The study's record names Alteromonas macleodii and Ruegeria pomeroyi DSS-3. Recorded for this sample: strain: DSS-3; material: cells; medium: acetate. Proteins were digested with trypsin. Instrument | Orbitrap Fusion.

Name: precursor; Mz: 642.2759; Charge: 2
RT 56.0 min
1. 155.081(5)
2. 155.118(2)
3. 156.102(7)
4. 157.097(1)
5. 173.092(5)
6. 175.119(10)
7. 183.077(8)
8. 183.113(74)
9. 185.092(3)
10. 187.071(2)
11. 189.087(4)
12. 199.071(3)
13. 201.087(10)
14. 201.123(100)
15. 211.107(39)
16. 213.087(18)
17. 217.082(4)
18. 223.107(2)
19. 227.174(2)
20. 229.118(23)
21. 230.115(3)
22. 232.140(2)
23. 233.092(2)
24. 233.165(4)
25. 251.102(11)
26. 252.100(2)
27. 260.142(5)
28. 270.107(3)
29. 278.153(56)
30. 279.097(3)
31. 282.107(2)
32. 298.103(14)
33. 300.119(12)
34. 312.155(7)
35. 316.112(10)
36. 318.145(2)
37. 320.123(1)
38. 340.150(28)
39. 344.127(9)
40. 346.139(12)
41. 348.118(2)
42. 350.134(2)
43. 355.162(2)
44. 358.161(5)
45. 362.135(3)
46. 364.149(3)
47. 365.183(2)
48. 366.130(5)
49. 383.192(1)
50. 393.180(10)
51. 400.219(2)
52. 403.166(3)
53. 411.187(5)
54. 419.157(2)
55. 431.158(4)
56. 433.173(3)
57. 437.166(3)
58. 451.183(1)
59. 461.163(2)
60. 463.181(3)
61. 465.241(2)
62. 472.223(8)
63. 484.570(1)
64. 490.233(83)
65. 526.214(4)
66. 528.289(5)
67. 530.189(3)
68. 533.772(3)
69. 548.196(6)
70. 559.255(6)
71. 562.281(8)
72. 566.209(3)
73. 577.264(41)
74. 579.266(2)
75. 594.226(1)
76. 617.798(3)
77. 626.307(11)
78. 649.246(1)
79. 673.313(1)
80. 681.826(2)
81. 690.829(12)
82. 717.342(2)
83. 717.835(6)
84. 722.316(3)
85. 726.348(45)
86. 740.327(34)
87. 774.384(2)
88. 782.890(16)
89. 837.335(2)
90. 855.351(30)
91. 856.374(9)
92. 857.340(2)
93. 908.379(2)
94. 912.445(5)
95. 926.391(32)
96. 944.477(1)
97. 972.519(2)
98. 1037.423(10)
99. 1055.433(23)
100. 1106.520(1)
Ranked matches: {"EVEADYSPDMK": "very high"}
Modified residues: none | Chemical formula: C54H82N12O22S | Taxon: Ruegeria pomeroyi | Neutral mass: 1282.537 Da | Order not shown by the fragments: E1-V2, M10-K11
Fragment ions:
157.097: int(SP-CO)
173.092: int(EA-CO)
183.077: int(EA-H2O)
185.092: int(SP)
187.071: int(AD)
201.087: int(EA)
201.123: a_2
211.107: b_2-H2O
213.087: int(PD)
223.107: int(YS-CO)
229.118: b_2
233.092: int(YS-H2O)
251.102: int(YS)
260.142: y_2-H2O
278.153: y_2
279.097: int(DY)
282.107: int(SPD-H2O)
298.103: int(EAD-H2O)
300.119: int(SPD)
316.112: int(EAD)
340.150: b_3-H2O
344.127: int(PDM)
348.118: int(DYS-H2O)
350.134: int(ADY)
358.161: b_3
366.130: int(DYS)
393.180: y_3
411.187: b_4-H2O
431.158: int(SPDM)
437.166: int(ADYS)
463.181: int(DYSP)
472.223: y_4-H2O
490.233: y_4
526.214: b_5-H2O
559.255: y_5-H2O
577.264: y_5
722.316: y_6-H2O
740.327: y_6
855.351: y_7
908.379: y_8-H2O
926.391: y_8
1037.423: y_9-H2O
1055.433: y_9